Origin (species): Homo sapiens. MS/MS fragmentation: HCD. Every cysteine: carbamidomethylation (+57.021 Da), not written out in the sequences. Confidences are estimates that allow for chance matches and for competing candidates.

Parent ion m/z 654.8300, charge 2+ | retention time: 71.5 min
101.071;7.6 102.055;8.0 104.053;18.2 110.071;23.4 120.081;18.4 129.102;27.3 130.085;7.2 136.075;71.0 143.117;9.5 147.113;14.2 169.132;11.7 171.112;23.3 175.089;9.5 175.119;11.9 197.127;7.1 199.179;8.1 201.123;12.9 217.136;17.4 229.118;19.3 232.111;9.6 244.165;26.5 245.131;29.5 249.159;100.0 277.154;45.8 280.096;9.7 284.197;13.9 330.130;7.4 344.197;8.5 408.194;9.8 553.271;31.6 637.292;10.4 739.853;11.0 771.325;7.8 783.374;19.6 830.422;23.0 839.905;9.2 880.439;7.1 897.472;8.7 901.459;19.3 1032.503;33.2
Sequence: YIMAGTVDDVPK (confidence 0.99)
PTMs: none | Molecular formula: C58H93N13O19S | Theoretical neutral mass: 1307.6431 Da | Precursor mass error: +1.8 ppm | Backbone bonds with an ion: 5 of 11 | Measured neutral mass: 1307.645 Da
Labelled peaks:
- 147.11: y1
- 244.17: y2
- 830.42: y8
- 901.46: y9
- 1032.50: y10
- 277.15: b2
- 408.19: b3
- 129.10: y1-H2O
- 130.09: y1-NH3
- 249.16: a2
- 169.13: internal-VP-CO
- 197.13: internal-VP
- 201.12: internal-TV
- 217.14: internal-IM-CO
- 245.13: internal-IM
- 330.13: internal-VDD
- 104.05: Imm-M
- 136.08: Imm-Y